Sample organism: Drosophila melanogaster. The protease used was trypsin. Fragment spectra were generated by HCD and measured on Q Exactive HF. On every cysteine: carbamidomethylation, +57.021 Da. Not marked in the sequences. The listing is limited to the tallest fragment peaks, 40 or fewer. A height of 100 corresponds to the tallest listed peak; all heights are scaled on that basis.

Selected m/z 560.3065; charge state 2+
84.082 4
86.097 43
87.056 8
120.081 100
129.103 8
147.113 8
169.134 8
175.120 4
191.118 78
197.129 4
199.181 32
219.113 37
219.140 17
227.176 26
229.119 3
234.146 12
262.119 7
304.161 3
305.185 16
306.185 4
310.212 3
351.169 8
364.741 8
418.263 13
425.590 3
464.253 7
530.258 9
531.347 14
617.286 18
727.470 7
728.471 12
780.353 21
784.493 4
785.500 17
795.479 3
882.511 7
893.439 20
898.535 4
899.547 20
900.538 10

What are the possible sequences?
LLLYSPEER 0.99

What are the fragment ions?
{"175.120": "y1", "304.161": "y2", "530.258": "y4", "617.286": "y5", "780.353": "y6", "893.439": "y7", "227.176": "b2", "199.181": "a2", "86.097": "imm(L/I)"}
Probable second peptide in the scan: AFNGPVLIASK (2+), giving y1 147.113, b2 219.113, y2 234.146, y3 305.185, y7 727.470, y8 784.493, y9 898.535